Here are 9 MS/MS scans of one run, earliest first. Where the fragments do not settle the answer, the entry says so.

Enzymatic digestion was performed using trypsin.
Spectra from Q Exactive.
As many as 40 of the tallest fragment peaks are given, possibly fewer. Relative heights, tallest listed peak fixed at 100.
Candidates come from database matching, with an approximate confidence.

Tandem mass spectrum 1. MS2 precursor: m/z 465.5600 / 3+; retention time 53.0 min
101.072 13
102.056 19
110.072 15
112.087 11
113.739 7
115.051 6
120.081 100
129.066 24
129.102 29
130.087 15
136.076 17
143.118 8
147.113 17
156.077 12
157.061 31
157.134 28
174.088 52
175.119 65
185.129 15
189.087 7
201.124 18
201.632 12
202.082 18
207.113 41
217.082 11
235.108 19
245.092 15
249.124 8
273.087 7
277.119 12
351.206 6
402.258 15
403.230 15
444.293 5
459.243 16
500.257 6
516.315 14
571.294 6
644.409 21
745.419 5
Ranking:
  NSFESELADARR (0.90)
Molecular formula: C57H91N19O22
Calculated mass: 1393.6586 Da
Backbone bonds with an ion: 5 of 11
Assigned peaks:
m/z 102.056: imm E
m/z 112.087: imm R-NH3
m/z 120.081: imm F
m/z 174.088: a2
m/z 175.119: y1
m/z 201.632: y3 2+
m/z 202.082: b2
m/z 351.206: y6 2+
m/z 402.258: y3
m/z 459.243: y8 2+
m/z 500.257: y4-NH3
m/z 571.294: y5-NH3

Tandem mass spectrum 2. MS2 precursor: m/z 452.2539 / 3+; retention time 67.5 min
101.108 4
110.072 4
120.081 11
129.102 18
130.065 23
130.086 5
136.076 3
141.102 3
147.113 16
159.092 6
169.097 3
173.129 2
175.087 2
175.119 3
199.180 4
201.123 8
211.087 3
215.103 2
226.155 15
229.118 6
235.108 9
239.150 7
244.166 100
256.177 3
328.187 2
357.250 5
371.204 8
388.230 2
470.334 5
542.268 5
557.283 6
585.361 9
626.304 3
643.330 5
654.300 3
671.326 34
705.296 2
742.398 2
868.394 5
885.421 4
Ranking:
  VRDWNVDLIPK (0.99)
Molecular formula: C62H99N17O17
Calculated mass: 1353.7405 Da
Backbone bonds with an ion: 9 of 10
Assigned peaks:
m/z 101.108: imm K
m/z 120.081: b2-NH3 2+
m/z 129.102: y1-H2O
m/z 130.086: y1-NH3
m/z 147.113: y1
m/z 159.092: imm W
m/z 201.123: int. DL-CO
m/z 215.103: int. VD
m/z 226.155: y2-H2O
m/z 229.118: int. DL
m/z 239.150: b2-NH3
m/z 244.166: y2
m/z 256.177: b2
m/z 328.187: int. VDL
m/z 357.250: y3
m/z 371.204: b3
m/z 470.334: y4
m/z 557.283: b4
m/z 585.361: y5
m/z 643.330: a5
m/z 654.300: b5-NH3
m/z 671.326: b5
m/z 868.394: b7-NH3
m/z 885.421: b7

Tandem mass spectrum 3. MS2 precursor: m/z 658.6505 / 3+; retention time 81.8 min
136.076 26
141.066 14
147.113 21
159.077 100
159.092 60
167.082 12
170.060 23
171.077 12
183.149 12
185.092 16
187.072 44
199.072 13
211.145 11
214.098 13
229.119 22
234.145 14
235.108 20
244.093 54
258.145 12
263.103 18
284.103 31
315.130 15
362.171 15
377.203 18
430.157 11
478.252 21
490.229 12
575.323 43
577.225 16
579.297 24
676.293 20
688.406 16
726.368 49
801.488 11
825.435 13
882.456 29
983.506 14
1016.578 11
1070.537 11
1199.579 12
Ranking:
  DAGADFVVESTGVFTTTEK (0.99)
Molecular formula: C86H132N20O33
Calculated mass: 1972.9266 Da
Backbone bonds with an ion: 16 of 18
Assigned peaks:
m/z 147.113: y1
m/z 159.077: a2
m/z 187.072: b2
m/z 229.119: int. VE
m/z 235.108: int. DF-CO
m/z 244.093: b3
m/z 258.145: y2-H2O
m/z 263.103: int. DF
m/z 315.130: b4
m/z 362.171: int. DFV
m/z 377.203: y3
m/z 430.157: b5
m/z 478.252: y4
m/z 577.225: b6
m/z 579.297: y5
m/z 676.293: b7
m/z 726.368: y6
m/z 825.435: y7
m/z 882.456: y8
m/z 983.506: y9
m/z 1070.537: y10
m/z 1199.579: y11

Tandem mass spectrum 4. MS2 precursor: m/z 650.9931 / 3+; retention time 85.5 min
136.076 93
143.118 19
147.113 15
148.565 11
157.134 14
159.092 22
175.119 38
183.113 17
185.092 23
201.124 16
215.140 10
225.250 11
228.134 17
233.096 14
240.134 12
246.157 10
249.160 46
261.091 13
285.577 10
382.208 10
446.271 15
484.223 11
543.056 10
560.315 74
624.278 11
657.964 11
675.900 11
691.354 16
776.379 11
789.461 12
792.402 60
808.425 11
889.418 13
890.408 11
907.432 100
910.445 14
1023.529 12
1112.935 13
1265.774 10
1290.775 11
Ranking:
  EMIQTGISAIDTMNSIAR (0.90)
Molecular formula: C80H139N23O29S2
Calculated mass: 1949.9550 Da
Backbone bonds with an ion: 8 of 17
Assigned peaks:
m/z 175.119: y1
m/z 183.113: int. IS-H2O
m/z 201.124: int. IS
m/z 233.096: a2
m/z 246.157: y2
m/z 261.091: b2
m/z 446.271: y4
m/z 484.223: b4-H2O
m/z 560.315: y5
m/z 691.354: y6
m/z 792.402: y7
m/z 889.418: y8-H2O
m/z 890.408: y8-NH3
m/z 907.432: y8

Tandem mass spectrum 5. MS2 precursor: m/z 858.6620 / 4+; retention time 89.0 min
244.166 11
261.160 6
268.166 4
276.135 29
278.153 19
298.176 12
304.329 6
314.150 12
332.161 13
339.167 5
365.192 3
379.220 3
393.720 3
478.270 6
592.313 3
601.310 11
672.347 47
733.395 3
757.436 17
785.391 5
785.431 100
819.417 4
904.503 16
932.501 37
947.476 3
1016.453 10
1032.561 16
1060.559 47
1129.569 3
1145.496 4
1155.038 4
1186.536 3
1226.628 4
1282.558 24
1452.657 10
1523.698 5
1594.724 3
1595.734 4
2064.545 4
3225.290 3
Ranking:
  FRAPEALFQPSFLGM[Oxidation]EAAGIHETC[Carbamidomethyl]YNSIMK (0.90)
Molecular formula: C153H231N39O45S3
Calculated mass: 3430.6148 Da
Backbone bonds with an ion: 14 of 29
Assigned peaks:
m/z 261.160: int. LF
m/z 276.135: int. FQ
m/z 278.153: y2
m/z 314.150: int. PSF-H2O
m/z 332.161: int. PSF
m/z 478.270: y4
m/z 592.313: y5
m/z 601.310: b5
m/z 672.347: b6
m/z 757.436: a7
m/z 785.431: b7
m/z 904.503: a8
m/z 932.501: b8
m/z 1016.453: y8
m/z 1032.561: a9
m/z 1060.559: b9
m/z 1145.496: y9
m/z 1186.536: y21 2+
m/z 1226.628: b11-H2O
m/z 1282.558: y10
m/z 1452.657: y12
m/z 1523.698: y13
m/z 1594.724: y14
m/z 1595.734: y14 iso1

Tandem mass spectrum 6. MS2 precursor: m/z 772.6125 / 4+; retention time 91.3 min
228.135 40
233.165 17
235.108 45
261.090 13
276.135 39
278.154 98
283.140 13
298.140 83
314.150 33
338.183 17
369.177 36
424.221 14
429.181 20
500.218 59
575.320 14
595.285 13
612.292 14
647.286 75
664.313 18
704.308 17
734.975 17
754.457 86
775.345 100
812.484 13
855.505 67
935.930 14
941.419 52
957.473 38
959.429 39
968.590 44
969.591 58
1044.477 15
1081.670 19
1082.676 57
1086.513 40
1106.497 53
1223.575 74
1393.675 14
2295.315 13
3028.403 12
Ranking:
  APEAMFQPSFLGMESAGIHETTYNSIMK (0.85)
Molecular formula: C136H207N33O43S3
Calculated mass: 3086.4188 Da
Backbone bonds with an ion: 12 of 27
Assigned peaks:
m/z 235.108: int. SF
m/z 261.090: int. ME
m/z 276.135: int. FQ
m/z 278.154: y2
m/z 298.140: b3
m/z 369.177: b4
m/z 429.181: int. PEAM
m/z 500.218: b5
m/z 612.292: y10 2+
m/z 647.286: b6
m/z 704.308: int. PEAMFQ
m/z 775.345: b7
m/z 941.419: b9-H2O
m/z 957.473: y8
m/z 959.429: b9
m/z 1086.513: y9
m/z 1106.497: b10
m/z 1223.575: y10
m/z 1393.675: y12

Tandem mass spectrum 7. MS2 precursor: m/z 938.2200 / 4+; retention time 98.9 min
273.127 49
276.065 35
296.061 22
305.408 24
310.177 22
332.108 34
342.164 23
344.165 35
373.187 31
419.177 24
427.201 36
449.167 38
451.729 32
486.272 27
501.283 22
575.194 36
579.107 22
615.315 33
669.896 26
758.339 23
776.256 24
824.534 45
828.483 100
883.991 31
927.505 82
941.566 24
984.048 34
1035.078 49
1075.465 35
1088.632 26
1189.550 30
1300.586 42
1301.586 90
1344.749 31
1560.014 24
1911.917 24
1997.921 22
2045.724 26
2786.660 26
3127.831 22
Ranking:
  NTDDEKPQFLESDYTISIAEDAETGRPLAAILAR (0.60)
Assigned peaks:
m/z 332.108: int. TDD
m/z 373.187: int. PQF
m/z 486.272: int. PQFL
m/z 501.283: int. KPQF
m/z 575.194: b5
m/z 615.315: int. PQFLE
m/z 669.896: y13 2+
m/z 824.534: y8
m/z 883.991: y17 2+
m/z 927.505: y18 2+
m/z 984.048: y19 2+
m/z 1075.465: b9

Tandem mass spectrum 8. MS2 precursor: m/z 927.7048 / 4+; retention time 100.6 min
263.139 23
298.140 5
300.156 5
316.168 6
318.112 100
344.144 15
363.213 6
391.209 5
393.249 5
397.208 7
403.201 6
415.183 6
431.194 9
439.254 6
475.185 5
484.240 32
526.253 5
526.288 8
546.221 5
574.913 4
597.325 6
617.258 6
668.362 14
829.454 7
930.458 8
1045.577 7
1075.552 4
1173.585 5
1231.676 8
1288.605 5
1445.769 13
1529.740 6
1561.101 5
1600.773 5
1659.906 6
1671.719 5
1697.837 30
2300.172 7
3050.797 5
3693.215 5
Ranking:
  AMDLDALNNSHPIEVPVGHPAEIDEIFDAISYSK (0.90)
Molecular formula: C164H251N41O55S
Calculated mass: 3706.7825 Da
Backbone bonds with an ion: 12 of 33
Assigned peaks:
m/z 298.140: int. PAE
m/z 300.156: int. LDA
m/z 318.112: b3
m/z 344.144: int. DLD
m/z 391.209: int. PVGH
m/z 397.208: y3
m/z 403.201: a4
m/z 415.183: int. DLDA
m/z 431.194: b4
m/z 439.254: int. PIEV
m/z 475.185: int. MDLD
m/z 484.240: y4
m/z 526.253: int. PAEID
m/z 546.221: b5
m/z 597.325: y5
m/z 617.258: b6
m/z 668.362: y6
m/z 930.458: y8
m/z 1529.740: y13
m/z 1600.773: y14
m/z 1697.837: y15

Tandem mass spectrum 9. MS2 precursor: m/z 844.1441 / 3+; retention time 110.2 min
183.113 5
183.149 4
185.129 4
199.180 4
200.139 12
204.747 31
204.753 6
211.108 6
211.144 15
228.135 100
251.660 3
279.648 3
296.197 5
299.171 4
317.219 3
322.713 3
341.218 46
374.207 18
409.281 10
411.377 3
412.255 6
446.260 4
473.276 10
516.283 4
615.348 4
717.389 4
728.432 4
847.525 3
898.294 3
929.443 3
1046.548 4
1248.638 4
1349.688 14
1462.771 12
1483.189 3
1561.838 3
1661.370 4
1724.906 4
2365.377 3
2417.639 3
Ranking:
  INLIAAPLYVITTTTLDRDEGLK (0.98)
Molecular formula: C114H192N28O36
Calculated mass: 2529.4054 Da
Backbone bonds with an ion: 11 of 22
Assigned peaks:
m/z 183.149: int. PL-CO
m/z 185.129: int. IA
m/z 200.139: a2
m/z 211.108: b2-NH3
m/z 211.144: int. PL
m/z 228.135: b2
m/z 317.219: y3
m/z 341.218: b3
m/z 374.207: int. PLY
m/z 412.255: int. NLIA
m/z 446.260: y4
m/z 473.276: int. PLYV
m/z 717.389: y6
m/z 1046.548: y9
m/z 1248.638: y11
m/z 1349.688: y12
m/z 1462.771: y13
m/z 1561.838: y14
m/z 1724.906: y15